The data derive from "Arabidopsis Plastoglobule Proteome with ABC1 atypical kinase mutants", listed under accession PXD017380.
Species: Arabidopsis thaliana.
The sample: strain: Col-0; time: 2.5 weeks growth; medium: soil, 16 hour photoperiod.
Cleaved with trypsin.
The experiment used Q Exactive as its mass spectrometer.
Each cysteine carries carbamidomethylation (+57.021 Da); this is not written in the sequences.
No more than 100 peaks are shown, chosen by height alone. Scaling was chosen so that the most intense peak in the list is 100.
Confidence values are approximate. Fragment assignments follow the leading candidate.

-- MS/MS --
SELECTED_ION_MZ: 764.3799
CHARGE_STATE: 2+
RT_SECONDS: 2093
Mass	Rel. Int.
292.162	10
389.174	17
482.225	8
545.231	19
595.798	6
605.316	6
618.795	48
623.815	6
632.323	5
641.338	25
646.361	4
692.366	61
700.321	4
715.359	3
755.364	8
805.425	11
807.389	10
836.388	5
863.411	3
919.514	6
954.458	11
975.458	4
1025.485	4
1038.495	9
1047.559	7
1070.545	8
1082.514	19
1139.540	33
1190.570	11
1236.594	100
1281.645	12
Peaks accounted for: 482.225 y(4), 692.366 y(6) +PL, 807.389 y(7) +D, 954.458 y(8) +F, 1025.485 y(9) +A, 1082.514 y(10) +G, 1139.540 y(11) +G, 1236.594 y(12) +P, 618.795 y(12)^2, 700.321 y(13)^2 +Y, 292.162 b(2) +KY, 836.388 b(8), 755.364 parent-H2O^2
Top candidate: KYPGGAFDPLGYS[Formyl]K
Match probability: 85%
Other contenders: nothing close
Modifications: formylation on S13; Elemental formula: C72H102N16O21; Error: +3.1 ppm; Explained intensity: 66%; Source protein: Chlorophyll a-b binding protein 6, chloroplastic (LHCA1, Q01667); Protein positions: 166-179; Precursor neutral mass: 1526.745 Da